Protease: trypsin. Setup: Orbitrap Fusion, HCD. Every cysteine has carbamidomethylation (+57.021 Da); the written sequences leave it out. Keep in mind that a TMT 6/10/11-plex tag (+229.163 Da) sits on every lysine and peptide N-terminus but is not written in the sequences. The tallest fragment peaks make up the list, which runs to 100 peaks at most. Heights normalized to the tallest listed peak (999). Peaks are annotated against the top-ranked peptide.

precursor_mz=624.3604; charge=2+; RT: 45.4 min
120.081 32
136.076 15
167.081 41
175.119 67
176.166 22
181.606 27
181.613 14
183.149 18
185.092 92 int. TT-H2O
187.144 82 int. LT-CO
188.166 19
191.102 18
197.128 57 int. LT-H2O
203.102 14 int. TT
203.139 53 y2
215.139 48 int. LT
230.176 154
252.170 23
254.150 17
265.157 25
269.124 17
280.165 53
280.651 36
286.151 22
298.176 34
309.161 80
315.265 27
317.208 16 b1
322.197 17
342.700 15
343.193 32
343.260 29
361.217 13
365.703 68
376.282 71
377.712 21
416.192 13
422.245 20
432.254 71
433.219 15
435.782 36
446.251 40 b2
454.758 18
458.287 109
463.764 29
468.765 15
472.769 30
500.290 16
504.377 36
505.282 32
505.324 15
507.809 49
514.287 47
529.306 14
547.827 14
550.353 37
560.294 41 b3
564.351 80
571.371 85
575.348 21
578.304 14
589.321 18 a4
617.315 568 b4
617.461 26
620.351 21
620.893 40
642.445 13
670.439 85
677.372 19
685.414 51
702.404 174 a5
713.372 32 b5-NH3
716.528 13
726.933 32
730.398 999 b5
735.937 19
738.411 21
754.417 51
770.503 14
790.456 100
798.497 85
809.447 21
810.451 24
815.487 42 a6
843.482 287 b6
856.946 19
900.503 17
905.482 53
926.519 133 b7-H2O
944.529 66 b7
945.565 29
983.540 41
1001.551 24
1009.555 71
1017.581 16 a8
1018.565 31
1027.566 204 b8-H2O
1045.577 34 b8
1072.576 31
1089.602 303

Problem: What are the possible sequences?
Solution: SENGLLTTIA
P(correct): 0.99

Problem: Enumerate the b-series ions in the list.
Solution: b1, b2, b3, b4, b5, b6, b7 and b8.

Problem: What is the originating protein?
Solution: Glycerol kinase (glpK, P0A6F4), residues 283 to 292.

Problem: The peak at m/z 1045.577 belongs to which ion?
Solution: The peak at m/z 1045.577 comes from b8, that is, the first 8 residues (SENGLLTT), charge 1+.